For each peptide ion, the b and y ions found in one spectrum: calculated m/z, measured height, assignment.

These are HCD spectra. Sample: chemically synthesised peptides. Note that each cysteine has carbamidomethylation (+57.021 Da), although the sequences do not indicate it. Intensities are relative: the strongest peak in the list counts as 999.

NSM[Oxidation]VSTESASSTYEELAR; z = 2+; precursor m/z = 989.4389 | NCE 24
175.119=91 <y(1)>
202.082=52 <b(2)>
246.156=117 <y(2)>
349.118=661 <b(3)>
359.240=104 <y(3)>
448.186=389 <b(4)>
488.283=91 <y(4)>
535.218=143 <b(5)>
617.325=130 <y(5)>
636.266=39 <b(6)>
765.308=91 <b(7)>
780.389=143 <y(6)>
852.340=91 <b(8)>
881.436=169 <y(7)>
888.901=104 <y(16)++>
923.378=52 <b(9)>
932.417=26 <y(17)++>
968.468=272 <y(8)>
1010.410=52 <b(10)>
1055.500=649 <y(9)>
1126.537=402 <y(10)>
1213.570=753 <y(11)>
1342.612=454 <y(12)>
1361.553=26 <b(13)>
1443.660=493 <y(13)>
1530.692=999 <y(14)>
1629.760=298 <y(15)>

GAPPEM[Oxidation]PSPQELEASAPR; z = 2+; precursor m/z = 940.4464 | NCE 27
599.249=40 <b(6)>
827.891=20 <y(15)++>
876.417=999 <y(16)++>
1097.559=20 <y(10)>
1281.643=70 <y(12)>
1654.774=20 <y(15)>

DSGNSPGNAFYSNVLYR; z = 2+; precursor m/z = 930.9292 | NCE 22
175.119=190 <y(1)>
338.182=230 <y(2)>
374.131=120 <b(4)>
451.266=270 <y(3)>
461.163=739 <b(5)>
550.335=110 <y(4)>
615.237=40 <b(7)>
664.378=130 <y(5)>
700.852=999 <y(12)++>
729.280=110 <b(8)>
744.367=440 <y(13)++>
751.410=450 <y(6)>
800.317=220 <b(9)>
801.389=40 <y(14)++>
829.900=250 <y(15)++>
914.473=529 <y(7)>
947.385=140 <b(10)>
1061.542=559 <y(8)>
1110.449=90 <b(11)>
1132.579=350 <y(9)>
1246.621=70 <y(10)>
1303.643=100 <y(11)>
1400.696=809 <y(12)>
1410.592=100 <b(14)>
1487.728=40 <y(13)>
1523.676=30 <b(15)>

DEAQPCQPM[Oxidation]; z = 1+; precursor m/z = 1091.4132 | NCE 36
166.053=180 <y(1)>
245.077=260 <b(2)>
263.106=999 <y(2)>
316.114=160 <b(3)>
391.165=140 <y(3)>
444.173=130 <b(4)>
541.225=30 <b(5)>
551.195=30 <y(4)>
648.248=749 <y(5)>
701.256=70 <b(6)>
776.307=10 <y(6)>
829.315=80 <b(7)>

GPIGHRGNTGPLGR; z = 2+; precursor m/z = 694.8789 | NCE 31
155.081=420 <b(2)>
175.119=999 <y(1)>
232.140=140 <y(2)>
338.188=270 <b(7)++>
442.277=140 <y(4)>
462.246=220 <b(5)>
474.244=350 <b(10)++>
499.299=280 <y(5)>
522.770=290 <b(11)++>
532.789=240 <y(10)++>
561.300=240 <y(11)++>
579.312=500 <b(12)++>
600.346=300 <y(6)>
607.823=210 <b(13)++>
618.347=480 <b(6)>
771.411=729 <y(8)>
789.411=180 <b(8)>
947.481=370 <b(10)>
1214.639=500 <b(13)>